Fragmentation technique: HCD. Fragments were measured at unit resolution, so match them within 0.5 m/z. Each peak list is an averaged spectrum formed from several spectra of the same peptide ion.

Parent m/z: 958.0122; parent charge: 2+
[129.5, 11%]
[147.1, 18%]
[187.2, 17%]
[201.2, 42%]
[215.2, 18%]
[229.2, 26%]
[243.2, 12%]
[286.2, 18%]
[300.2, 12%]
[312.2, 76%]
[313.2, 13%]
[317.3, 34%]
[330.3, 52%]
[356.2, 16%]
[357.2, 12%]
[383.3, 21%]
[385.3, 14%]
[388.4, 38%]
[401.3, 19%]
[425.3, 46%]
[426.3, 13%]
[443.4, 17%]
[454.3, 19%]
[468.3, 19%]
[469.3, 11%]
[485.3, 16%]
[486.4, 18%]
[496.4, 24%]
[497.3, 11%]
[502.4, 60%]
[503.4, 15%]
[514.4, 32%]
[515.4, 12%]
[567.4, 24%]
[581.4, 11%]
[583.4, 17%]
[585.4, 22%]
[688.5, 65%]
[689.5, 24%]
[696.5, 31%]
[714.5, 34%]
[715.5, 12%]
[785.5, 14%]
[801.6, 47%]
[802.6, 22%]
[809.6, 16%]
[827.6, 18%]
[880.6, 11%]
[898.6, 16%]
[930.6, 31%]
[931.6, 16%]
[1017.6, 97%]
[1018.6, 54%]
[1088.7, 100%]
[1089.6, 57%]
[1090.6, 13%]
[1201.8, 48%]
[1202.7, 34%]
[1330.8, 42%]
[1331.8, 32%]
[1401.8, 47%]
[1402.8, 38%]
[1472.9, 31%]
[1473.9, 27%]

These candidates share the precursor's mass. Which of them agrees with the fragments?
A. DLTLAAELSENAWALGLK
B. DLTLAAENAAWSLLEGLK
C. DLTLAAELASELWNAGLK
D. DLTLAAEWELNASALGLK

Result: C, DLTLAAELASELWNAGLK. Matched b and y ions by option: 14 for A, 12 for B, 21 for C and 12 for D.

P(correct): 0.99
Interpreted peaks:
147.1  y1
317.3  y3
388.4  y4
502.4  y5
688.5  y6
801.6  y7
930.6  y8
1017.6  y9
1088.7  y10
1201.8  y11
1330.8  y12
1401.8  y13
1472.9  y14
229.2  b2
330.3  b3
443.4  b4
514.4  b5
585.4  b6
714.5  b7
827.6  b8
898.6  b9
300.2  y3-NH3
485.3  y5-NH3
312.2  b3-H2O
425.3  b4-H2O
496.4  b5-H2O
567.4  b6-H2O
696.5  b7-H2O
809.6  b8-H2O
880.6  b9-H2O
201.2  a2
486.4  a5
426.3  b4-H2O 13C
503.4  y5 13C
515.4  b5 13C
689.5  y6 13C
715.5  b7 13C
802.6  y7 13C
931.6  y8 13C
1018.6  y9 13C
1089.6  y10 13C
1202.7  y11 13C
1331.8  y12 13C
1402.8  y13 13C
1473.9  y14 13C